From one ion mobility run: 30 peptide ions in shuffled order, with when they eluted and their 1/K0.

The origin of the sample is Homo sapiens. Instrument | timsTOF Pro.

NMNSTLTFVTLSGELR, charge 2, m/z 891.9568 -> 1/K0 1.099, RT 81.6 min
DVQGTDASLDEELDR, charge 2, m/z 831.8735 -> 1/K0 1.053, RT 50.8 min
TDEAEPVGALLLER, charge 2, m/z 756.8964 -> 1/K0 1.022, RT 70.0 min
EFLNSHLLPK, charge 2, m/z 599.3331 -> 1/K0 0.907, RT 62.3 min
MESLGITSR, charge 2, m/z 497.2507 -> 1/K0 0.841, RT 36.9 min
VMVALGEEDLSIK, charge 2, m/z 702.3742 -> 1/K0 1.005, RT 67.4 min
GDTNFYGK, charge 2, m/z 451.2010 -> 1/K0 0.792, RT 22.5 min
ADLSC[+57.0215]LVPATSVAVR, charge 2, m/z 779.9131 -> 1/K0 1.017, RT 68.4 min
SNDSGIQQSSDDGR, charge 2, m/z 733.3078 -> 1/K0 0.943, RT 15.7 min
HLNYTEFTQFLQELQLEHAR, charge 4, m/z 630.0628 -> 1/K0 0.887, RT 88.3 min
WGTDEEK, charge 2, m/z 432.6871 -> 1/K0 0.787, RT 17.9 min
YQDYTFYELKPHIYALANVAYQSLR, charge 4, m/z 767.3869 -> 1/K0 0.865, RT 91.4 min
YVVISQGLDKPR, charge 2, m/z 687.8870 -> 1/K0 1.057, RT 38.5 min
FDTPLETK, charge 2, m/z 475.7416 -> 1/K0 0.823, RT 39.9 min
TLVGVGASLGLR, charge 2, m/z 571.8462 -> 1/K0 0.906, RT 62.2 min
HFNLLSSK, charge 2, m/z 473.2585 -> 1/K0 0.840, RT 32.3 min
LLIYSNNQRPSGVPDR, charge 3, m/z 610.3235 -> 1/K0 0.852, RT 42.2 min
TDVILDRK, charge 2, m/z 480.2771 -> 1/K0 0.841, RT 23.1 min
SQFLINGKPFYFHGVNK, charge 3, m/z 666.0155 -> 1/K0 0.929, RT 58.0 min
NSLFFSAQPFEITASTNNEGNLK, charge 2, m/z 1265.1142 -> 1/K0 1.311, RT 85.6 min
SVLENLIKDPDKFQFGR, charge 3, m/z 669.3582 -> 1/K0 0.915, RT 72.7 min
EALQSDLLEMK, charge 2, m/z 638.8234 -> 1/K0 0.957, RT 60.0 min
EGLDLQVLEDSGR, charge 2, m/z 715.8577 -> 1/K0 0.985, RT 68.1 min
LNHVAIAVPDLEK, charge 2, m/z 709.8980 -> 1/K0 1.017, RT 54.4 min
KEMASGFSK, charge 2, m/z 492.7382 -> 1/K0 0.801, RT 10.8 min
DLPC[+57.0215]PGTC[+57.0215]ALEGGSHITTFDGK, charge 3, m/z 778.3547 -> 1/K0 0.987, RT 61.5 min
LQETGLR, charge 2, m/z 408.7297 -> 1/K0 0.764, RT 19.3 min
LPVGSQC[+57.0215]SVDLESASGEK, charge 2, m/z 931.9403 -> 1/K0 1.108, RT 47.9 min
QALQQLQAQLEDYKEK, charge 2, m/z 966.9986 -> 1/K0 1.182, RT 57.7 min
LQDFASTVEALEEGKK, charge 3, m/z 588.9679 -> 1/K0 0.890, RT 66.6 min